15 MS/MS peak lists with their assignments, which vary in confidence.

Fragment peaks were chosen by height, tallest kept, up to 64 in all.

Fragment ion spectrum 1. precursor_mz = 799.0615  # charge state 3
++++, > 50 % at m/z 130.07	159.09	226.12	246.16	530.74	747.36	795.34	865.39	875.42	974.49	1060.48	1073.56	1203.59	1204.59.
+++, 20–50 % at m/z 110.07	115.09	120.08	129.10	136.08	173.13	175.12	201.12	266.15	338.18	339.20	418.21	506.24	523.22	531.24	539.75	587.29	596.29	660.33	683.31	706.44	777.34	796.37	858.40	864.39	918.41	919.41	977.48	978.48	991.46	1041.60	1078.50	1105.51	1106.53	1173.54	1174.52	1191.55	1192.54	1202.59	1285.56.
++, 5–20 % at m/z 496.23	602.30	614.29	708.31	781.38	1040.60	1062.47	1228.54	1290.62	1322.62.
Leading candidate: N[Deamidated]GNHVANSPVSIMVVQSEIGDAR (75%); alternatively NGN[Deamidated]HVANSPVSIMVVQSEIGDAR (15%)
These differ only in where the modification sits.
Peak assignments (best match): {"175.12": "y1", "246.16": "y2", "418.21": "y4", "266.15": "y5^2", "660.33": "y6", "747.36": "y7", "875.42": "y8", "974.49": "y9", "1073.56": "y10", "1204.59": "y11", "523.22": "b5", "708.31": "b7", "795.34": "b8", "991.46": "b10", "496.23": "b10^2", "1078.50": "b11", "539.75": "b11^2", "596.29": "b12^2", "1322.62": "b13", "858.40": "y8-17", "1060.48": "b11-18", "530.74": "b11-18^2", "531.24": "b11-17^2", "587.29": "b12-18^2", "173.13": "int SI-28", "201.12": "int SI", "110.07": "H immonium"}

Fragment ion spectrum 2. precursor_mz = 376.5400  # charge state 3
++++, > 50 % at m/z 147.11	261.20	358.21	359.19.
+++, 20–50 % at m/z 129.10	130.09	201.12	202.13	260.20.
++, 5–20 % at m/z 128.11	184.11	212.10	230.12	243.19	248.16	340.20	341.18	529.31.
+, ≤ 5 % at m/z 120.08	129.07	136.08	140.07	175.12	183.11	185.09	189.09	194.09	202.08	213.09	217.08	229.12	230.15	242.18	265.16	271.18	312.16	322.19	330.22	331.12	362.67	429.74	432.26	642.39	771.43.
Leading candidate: [Acetyl]-LNSELPKER (35%)
Peak assignments: {"175.12": "y1", "432.26": "y3", "529.31": "y4", "265.16": "y4^2", "642.39": "y5", "429.74": "y7^2", "128.11": "a1"}

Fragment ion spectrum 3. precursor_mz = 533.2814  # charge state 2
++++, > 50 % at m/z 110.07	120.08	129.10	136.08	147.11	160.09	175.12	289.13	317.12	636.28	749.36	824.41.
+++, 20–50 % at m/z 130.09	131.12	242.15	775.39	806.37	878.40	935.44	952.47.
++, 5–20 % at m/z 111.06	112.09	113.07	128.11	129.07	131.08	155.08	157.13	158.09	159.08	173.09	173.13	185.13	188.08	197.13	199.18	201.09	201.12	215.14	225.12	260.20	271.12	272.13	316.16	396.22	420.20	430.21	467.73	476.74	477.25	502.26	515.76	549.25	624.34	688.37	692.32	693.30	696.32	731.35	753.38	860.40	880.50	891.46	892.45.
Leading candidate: LQAEIDNIK, carrying a sodium ion in place of a proton (+21.982 Da) at an undetermined site (90%)
Peak assignments: {"147.11": "y1", "260.20": "y2", "624.34": "y5", "753.38": "y6", "824.41": "y7", "952.47": "y8", "476.74": "y8^2", "242.15": "b2", "692.32": "b6", "806.37": "b7", "129.10": "y1-18", "130.09": "y1-17", "935.44": "y8-17", "467.73": "y8-18^2", "225.12": "b2-17"}

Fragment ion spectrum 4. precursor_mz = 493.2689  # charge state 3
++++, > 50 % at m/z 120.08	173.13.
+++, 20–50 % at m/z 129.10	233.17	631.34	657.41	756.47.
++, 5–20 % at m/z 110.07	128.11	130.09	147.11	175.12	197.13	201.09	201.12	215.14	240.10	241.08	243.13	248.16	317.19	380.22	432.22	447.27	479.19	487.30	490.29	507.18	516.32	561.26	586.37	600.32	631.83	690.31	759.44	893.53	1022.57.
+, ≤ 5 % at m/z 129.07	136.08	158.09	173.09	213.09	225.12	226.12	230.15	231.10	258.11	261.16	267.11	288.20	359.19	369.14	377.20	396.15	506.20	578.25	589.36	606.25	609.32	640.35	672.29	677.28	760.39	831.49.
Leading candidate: FLEQ[Deamidated]QNKVLETK (45%); alternatively FLEQQ[Deamidated]NKVLETK (45%); alternatively FLEQQN[Deamidated]KVLETK (5%)
These differ only in where the modification sits.
Peak assignments (best match): {"147.11": "y1", "248.16": "y2", "377.20": "y3", "490.29": "y4", "589.36": "y5", "831.49": "y7", "609.32": "y10^2", "261.16": "b2", "129.10": "y1-18", "130.09": "y1-17", "230.15": "y2-18", "359.19": "y3-18", "600.32": "y10-18^2", "233.17": "a2", "120.08": "F immonium"}

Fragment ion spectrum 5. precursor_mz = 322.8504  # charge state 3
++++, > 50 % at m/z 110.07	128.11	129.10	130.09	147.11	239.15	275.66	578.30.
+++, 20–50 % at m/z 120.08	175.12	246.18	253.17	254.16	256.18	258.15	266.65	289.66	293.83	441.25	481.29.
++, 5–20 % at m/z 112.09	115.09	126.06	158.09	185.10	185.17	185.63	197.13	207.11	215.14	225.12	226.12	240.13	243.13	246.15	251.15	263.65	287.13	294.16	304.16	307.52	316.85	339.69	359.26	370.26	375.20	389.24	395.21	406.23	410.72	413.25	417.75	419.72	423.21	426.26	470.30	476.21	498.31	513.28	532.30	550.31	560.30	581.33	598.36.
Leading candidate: [Acetyl]-IREHLEK (35%)
Peak assignments: {"147.11": "y1", "389.24": "y3", "263.65": "y4^2", "441.25": "b3", "578.30": "b4", "289.66": "b4^2", "410.72": "b6^2", "129.10": "y1-18", "130.09": "y1-17", "258.15": "y2-18", "560.30": "b4-18", "128.11": "a1", "413.25": "a3", "550.31": "a4", "316.85": "prec-18^3", "215.14": "int LE-28", "225.12": "int LE-18", "243.13": "int LE", "251.15": "int HL", "423.21": "int REH", "110.07": "H immonium", "112.09": "R-17 immonium"}

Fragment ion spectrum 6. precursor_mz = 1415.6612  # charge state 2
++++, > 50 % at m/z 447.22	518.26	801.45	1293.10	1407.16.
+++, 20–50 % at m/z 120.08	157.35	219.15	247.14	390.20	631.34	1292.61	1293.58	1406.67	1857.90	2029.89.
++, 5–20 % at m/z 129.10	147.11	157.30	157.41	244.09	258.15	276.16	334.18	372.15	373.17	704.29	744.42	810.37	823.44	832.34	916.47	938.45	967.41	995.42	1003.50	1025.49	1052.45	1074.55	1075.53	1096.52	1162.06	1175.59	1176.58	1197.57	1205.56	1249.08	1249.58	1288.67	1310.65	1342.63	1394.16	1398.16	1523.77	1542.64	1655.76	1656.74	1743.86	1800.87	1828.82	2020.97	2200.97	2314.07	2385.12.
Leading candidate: no confident match

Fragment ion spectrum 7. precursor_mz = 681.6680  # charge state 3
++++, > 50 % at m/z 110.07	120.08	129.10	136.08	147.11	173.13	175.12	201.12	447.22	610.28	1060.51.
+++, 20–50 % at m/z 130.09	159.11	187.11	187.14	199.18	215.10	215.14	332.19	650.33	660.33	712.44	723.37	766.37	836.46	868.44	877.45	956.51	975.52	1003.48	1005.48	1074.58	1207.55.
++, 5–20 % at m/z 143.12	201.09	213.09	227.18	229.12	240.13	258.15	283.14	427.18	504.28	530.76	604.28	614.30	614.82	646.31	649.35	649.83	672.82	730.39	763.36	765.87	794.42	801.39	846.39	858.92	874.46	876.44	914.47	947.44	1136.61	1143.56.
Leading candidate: ITFRPDSADGM[Oxidation]LLYN[Deamidated]GQK (98%)
Peak assignments: {"147.11": "y1", "332.19": "y3", "447.22": "y4", "610.28": "y5", "723.37": "y6", "836.46": "y7", "215.14": "b2", "730.39": "b6", "1003.48": "b9", "1060.51": "b10", "530.76": "b10^2", "1207.55": "b11", "129.10": "y1-18", "130.09": "y1-17", "258.15": "y2-17", "187.14": "a2", "660.33": "prec-64^3", "120.08": "F immonium", "136.08": "Y immonium"}

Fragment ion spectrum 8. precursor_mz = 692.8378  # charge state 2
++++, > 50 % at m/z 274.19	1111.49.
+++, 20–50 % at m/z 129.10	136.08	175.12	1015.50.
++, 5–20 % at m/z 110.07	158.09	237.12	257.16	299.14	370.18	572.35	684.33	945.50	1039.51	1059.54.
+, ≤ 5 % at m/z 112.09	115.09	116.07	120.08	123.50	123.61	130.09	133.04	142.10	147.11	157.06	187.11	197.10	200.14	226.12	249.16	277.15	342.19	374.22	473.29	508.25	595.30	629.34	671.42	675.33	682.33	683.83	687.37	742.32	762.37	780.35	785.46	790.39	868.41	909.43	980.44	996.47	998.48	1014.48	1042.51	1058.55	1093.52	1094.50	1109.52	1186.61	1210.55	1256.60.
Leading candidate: [Formyl]-QGRPQSWQDVR (90%)
Peak assignments: {"175.12": "y1", "274.19": "y2", "790.39": "y6", "1015.50": "y8", "508.25": "y8^2", "157.06": "b1", "370.18": "b3", "595.30": "b5", "682.33": "b6", "868.41": "b7", "996.47": "b8", "1111.49": "b9", "1210.55": "b10", "158.09": "y1-17", "257.16": "y2-17", "998.48": "y8-17", "342.19": "a3", "683.83": "prec-18^2", "684.33": "prec-17^2", "226.12": "int PQ", "742.32": "int PQSWQD", "112.09": "R-17 immonium"}

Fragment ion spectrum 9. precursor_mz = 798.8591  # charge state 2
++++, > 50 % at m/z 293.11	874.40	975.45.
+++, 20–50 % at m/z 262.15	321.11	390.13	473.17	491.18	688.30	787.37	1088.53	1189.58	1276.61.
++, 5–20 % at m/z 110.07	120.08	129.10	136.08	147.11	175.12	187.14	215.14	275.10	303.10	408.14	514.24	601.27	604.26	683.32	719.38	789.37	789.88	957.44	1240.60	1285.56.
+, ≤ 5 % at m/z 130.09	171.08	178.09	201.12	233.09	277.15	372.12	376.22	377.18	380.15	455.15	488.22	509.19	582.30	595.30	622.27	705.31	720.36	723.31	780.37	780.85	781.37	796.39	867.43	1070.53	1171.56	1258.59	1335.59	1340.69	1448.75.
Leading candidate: [Acetyl]-DYSTLTSVSSHDSR (80%)
Peak assignments: {"175.12": "y1", "262.15": "y2", "377.18": "y3", "514.24": "y4", "601.27": "y5", "688.30": "y6", "787.37": "y7", "874.40": "y8", "975.45": "y9", "488.22": "y9^2", "1088.53": "y10", "1189.58": "y11", "595.30": "y11^2", "1276.61": "y12", "321.11": "b2", "408.14": "b3", "509.19": "b4", "622.27": "b5", "957.44": "y9-18", "1070.53": "y10-18", "1171.56": "y11-18", "303.10": "b2-18", "390.13": "b3-18", "491.18": "b4-18", "604.26": "b5-18", "705.31": "b6-18", "293.11": "a2", "380.15": "a3", "187.14": "int TL-28", "215.14": "int TL", "110.07": "H immonium", "136.08": "Y immonium"}

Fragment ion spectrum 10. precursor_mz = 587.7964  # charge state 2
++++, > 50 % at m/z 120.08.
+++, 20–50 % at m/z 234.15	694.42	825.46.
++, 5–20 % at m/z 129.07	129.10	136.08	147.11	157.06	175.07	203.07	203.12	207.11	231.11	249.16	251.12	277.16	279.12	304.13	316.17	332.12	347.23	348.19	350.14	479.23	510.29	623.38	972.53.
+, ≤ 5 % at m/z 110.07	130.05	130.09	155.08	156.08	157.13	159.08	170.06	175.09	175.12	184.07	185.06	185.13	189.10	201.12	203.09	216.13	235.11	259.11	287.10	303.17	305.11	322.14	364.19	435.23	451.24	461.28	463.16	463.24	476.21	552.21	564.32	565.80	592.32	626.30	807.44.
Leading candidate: N[Deamidated]SFMALYLSK (99%)
Peak assignments: {"147.11": "y1", "234.15": "y2", "347.23": "y3", "510.29": "y4", "623.38": "y5", "694.42": "y6", "825.46": "y7", "972.53": "y8", "203.07": "b2", "350.14": "b3", "552.21": "b5", "129.10": "y1-18", "130.09": "y1-17", "216.13": "y2-18", "807.44": "y7-18", "185.06": "b2-18", "332.12": "b3-18", "463.16": "b4-18", "175.07": "a2", "322.14": "a3", "157.13": "int AL-28", "185.13": "int AL", "201.12": "int LS", "207.11": "int SF-28", "235.11": "int SF", "249.16": "int LY-28", "251.12": "int FM-28", "277.16": "int LY", "279.12": "int FM", "316.17": "int MAL", "348.19": "int ALY", "364.19": "int YLS", "461.28": "int ALYL", "479.23": "int MALY", "120.08": "F immonium", "136.08": "Y immonium"}

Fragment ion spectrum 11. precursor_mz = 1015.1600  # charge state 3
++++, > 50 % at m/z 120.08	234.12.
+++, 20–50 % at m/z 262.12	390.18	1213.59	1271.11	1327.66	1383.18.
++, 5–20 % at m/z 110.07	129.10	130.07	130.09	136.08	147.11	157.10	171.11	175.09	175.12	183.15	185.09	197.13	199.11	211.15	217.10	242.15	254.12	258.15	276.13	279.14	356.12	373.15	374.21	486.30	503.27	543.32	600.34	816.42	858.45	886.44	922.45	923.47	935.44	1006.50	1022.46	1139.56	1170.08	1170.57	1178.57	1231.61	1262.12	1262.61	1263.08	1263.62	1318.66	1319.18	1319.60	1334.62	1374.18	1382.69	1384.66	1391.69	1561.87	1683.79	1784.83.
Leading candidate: NFQLDSKPLYTPSSSFGVS[Formyl]SC[Carbamidomethyl]LGGPLEK (20%); alternatively NFQLDSKPLYTPSSSFGVSS[Formyl]C[Carbamidomethyl]LGGPLEK (20%)
These differ only in where the modification sits.
Peak assignments (best match): {"147.11": "y1", "543.32": "y5", "600.34": "y6", "1231.61": "y12", "1170.08": "y22^2", "1213.59": "y23^2", "1271.11": "y24^2", "1327.66": "y25^2", "1391.69": "y26^2", "262.12": "b2", "390.18": "b3", "503.27": "b4", "935.44": "b17^2", "1384.66": "b26^2", "129.10": "y1-18", "130.09": "y1-17", "258.15": "y2-18", "1262.12": "y24-18^2", "1262.61": "y24-17^2", "1318.66": "y25-18^2", "1382.69": "y26-18^2", "1383.18": "y26-17^2", "373.15": "b3-17", "1319.60": "b25-17^2", "234.12": "a2", "157.10": "int GV", "171.11": "int LG", "183.15": "int PL-28", "185.09": "int PS", "199.11": "int TP", "211.15": "int PL", "242.15": "int QL", "276.13": "int FQ", "374.21": "int PLY", "120.08": "F immonium", "136.08": "Y immonium"}

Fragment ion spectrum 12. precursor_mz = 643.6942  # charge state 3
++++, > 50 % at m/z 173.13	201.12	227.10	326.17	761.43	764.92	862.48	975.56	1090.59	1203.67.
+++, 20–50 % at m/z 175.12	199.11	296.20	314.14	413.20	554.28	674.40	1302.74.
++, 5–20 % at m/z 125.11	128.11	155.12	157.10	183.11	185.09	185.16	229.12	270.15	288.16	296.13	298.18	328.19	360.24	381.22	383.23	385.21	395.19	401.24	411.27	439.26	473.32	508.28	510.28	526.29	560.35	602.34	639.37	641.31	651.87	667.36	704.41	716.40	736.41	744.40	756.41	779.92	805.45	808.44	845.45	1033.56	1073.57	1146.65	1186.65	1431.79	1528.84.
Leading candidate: LSLSPEVLDLTSNSLK[Carbamidomethyl]R (90%)
Peak assignments: {"175.12": "y1", "360.24": "y2", "473.32": "y3", "560.35": "y4", "674.40": "y5", "761.43": "y6", "381.22": "y6^2", "862.48": "y7", "975.56": "y8", "1090.59": "y9", "1203.67": "y10", "602.34": "y10^2", "1302.74": "y11", "651.87": "y11^2", "1431.79": "y12", "716.40": "y12^2", "1528.84": "y13", "764.92": "y13^2", "808.44": "y14^2", "201.12": "b2", "401.24": "b4", "744.40": "y6-17", "845.45": "y7-17", "1073.57": "y9-17", "1186.65": "y10-17", "756.41": "y13-17^2", "183.11": "b2-18", "296.20": "b3-18", "383.23": "b4-18", "173.13": "a2", "157.10": "int SP-28", "185.09": "int SP", "199.11": "int PE-28", "227.10": "int PE", "229.12": "int EV", "270.15": "int SLS-18", "288.16": "int SLS", "298.18": "int LSP", "314.14": "int SPE", "326.17": "int PEV", "328.19": "int VLD", "385.21": "int SLSP", "413.20": "int SPEV", "554.28": "int PEVLD", "667.36": "int PEVLDL"}

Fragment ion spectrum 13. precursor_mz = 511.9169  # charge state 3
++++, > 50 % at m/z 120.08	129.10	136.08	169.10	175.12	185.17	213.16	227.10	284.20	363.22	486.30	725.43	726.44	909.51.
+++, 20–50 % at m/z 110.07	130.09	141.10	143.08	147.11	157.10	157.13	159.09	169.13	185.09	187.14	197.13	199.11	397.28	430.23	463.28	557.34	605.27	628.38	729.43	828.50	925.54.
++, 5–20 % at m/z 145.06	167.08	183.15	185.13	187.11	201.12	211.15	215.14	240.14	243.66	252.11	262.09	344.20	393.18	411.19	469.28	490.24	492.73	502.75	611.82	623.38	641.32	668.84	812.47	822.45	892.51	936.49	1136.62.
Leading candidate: AGYFGDPLAPNPADK isolated at M+1 (60%); alternatively ITSTFHQDVDGWK (10%)
More than one sequence is compatible with the scan.
Peak assignments (best match): {"147.11": "y1", "430.23": "y4", "641.32": "y6", "129.10": "y1-18", "130.09": "y1-17", "120.08": "F immonium", "136.08": "Y immonium"}

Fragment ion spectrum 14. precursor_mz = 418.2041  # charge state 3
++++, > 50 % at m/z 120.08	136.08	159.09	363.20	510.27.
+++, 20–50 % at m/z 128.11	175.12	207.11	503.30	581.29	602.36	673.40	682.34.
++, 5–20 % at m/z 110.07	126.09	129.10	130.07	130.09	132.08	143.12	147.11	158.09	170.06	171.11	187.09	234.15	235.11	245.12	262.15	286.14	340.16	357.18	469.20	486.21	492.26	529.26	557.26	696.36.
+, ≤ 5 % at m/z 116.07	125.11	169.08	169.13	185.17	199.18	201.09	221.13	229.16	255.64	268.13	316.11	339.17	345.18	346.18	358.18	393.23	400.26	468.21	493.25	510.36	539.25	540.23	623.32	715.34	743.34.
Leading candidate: [Acetyl]-KDAEAWFTSR (90%)
Peak assignments: {"175.12": "y1", "262.15": "y2", "363.20": "y3", "510.27": "y4", "255.64": "y4^2", "696.36": "y5", "171.11": "b1", "286.14": "b2", "357.18": "b3", "486.21": "b4", "557.26": "b5", "743.34": "b6", "158.09": "y1-17", "245.12": "y2-17", "345.18": "y3-18", "346.18": "y3-17", "492.26": "y4-18", "493.25": "y4-17", "340.16": "y5-17^2", "268.13": "b2-18", "339.17": "b3-18", "468.21": "b4-18", "469.20": "b4-17", "539.25": "b5-18", "540.23": "b5-17", "143.12": "a1", "529.26": "a5", "715.34": "a6", "201.09": "int AE", "316.11": "int DAE", "120.08": "F immonium", "159.09": "W immonium"}

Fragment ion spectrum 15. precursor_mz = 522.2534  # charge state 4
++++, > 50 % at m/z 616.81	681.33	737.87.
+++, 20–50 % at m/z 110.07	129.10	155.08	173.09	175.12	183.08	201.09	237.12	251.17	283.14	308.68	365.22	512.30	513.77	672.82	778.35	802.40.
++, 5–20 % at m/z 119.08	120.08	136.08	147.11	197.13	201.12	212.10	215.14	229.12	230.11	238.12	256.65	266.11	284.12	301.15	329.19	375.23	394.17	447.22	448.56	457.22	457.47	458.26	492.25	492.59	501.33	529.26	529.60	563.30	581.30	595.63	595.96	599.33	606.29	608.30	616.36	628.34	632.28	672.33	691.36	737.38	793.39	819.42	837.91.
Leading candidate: EAT[Dehydrated]QAEIEADRSYQHSLR (85%)
Peak assignments: {"175.12": "y1", "375.23": "y3", "512.30": "y4", "256.65": "y4^2", "581.30": "y9^2", "616.81": "y10^2", "681.33": "y11^2", "737.87": "y12^2", "492.25": "y12^3", "802.40": "y13^2", "837.91": "y14^2", "201.09": "b2", "284.12": "b3", "608.30": "y10-17^2", "672.33": "y11-18^2", "672.82": "y11-17^2", "793.39": "y13-18^2", "183.08": "b2-18", "266.11": "b3-18", "394.17": "b4-18", "173.09": "a2", "155.08": "int AT[Dehydrated]", "201.12": "int SL", "212.10": "int T[Dehydrated]Q", "283.14": "int AT[Dehydrated]Q", "110.07": "H immonium", "136.08": "Y immonium", "492.59": "y12^3 isotope"}

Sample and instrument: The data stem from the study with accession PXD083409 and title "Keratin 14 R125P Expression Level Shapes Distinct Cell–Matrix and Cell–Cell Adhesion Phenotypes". Source species: Homo sapiens. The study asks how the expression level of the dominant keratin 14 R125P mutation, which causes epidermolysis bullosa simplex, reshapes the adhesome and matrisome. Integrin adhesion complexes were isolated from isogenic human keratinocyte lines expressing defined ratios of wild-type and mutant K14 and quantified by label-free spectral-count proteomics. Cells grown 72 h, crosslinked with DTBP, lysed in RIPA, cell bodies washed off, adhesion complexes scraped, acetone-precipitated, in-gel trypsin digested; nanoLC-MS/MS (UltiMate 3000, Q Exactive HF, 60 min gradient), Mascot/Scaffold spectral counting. Enzyme: trypsin. Which instrument? Q Exactive HF.